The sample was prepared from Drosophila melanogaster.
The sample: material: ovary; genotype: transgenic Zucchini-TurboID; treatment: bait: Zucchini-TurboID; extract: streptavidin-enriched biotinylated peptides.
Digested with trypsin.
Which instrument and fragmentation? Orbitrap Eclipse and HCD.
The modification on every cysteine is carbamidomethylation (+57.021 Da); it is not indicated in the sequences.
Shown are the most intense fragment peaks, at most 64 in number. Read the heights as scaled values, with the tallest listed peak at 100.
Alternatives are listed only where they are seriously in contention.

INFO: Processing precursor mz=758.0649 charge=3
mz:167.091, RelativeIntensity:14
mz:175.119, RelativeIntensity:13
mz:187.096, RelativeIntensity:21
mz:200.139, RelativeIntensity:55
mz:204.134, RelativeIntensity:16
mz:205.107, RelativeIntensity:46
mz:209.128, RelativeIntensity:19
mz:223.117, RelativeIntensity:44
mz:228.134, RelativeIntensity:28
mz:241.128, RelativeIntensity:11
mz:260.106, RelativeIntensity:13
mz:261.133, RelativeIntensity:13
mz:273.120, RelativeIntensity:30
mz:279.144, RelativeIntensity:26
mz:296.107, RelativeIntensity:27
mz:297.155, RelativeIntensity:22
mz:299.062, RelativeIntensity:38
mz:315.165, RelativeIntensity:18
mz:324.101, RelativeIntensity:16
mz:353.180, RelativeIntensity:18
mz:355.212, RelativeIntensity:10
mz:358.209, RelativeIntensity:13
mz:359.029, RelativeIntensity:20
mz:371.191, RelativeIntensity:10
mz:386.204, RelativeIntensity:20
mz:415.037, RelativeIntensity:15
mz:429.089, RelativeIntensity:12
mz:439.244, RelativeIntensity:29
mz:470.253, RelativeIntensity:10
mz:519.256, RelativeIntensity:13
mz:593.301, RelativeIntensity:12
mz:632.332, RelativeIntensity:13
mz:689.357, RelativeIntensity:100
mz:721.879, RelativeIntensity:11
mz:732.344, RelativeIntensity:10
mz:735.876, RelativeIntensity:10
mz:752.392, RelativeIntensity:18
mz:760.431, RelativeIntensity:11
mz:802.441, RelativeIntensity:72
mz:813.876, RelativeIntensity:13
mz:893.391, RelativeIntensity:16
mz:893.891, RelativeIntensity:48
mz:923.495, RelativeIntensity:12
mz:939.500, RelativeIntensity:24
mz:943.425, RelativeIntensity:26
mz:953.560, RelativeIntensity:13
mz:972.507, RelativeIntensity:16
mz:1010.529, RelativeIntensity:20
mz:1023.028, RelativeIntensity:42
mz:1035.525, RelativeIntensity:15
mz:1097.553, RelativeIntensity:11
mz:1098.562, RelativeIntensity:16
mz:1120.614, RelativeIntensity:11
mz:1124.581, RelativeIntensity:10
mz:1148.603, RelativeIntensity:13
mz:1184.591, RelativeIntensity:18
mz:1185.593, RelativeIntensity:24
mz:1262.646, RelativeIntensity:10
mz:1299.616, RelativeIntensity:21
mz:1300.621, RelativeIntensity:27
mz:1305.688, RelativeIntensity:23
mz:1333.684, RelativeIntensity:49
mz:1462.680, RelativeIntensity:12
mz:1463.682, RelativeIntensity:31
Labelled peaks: 175.119 [y1], 519.256 [y4], 632.332 [y5], 689.357 [y6], 802.441 [y7], 939.500 [y8], 470.253 [y8++], 1010.529 [y9], 1124.581 [y10], 972.507 [y18++], 1023.028 [y19++], 228.134 [b2], 386.204 [b4], 1035.525 [b10], 1148.603 [b11], 1262.646 [b12], 1333.684 [b13], 735.876 [b14++], 187.096 [y3-NH3++], 200.139 [a2], 358.209 [a4], 1120.614 [a11], 1305.688 [a13], 752.392 [precursor-NH3+++], 297.155 [internal-SIN-H2O], 315.165 [internal-SIN], 353.180 [internal-IEQ-H2O], 371.191 [internal-IEQ]
Match: NLTGTARYASINAHLGIEQSR
How sure: 99%
Modifications: none
Calculated mass: 2271.1720 Da
Precursor error: +0.4 ppm
Bond coverage: 12 of 20
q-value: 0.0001
Organism: Drosophila melanogaster
Measured neutral mass: 2271.173 Da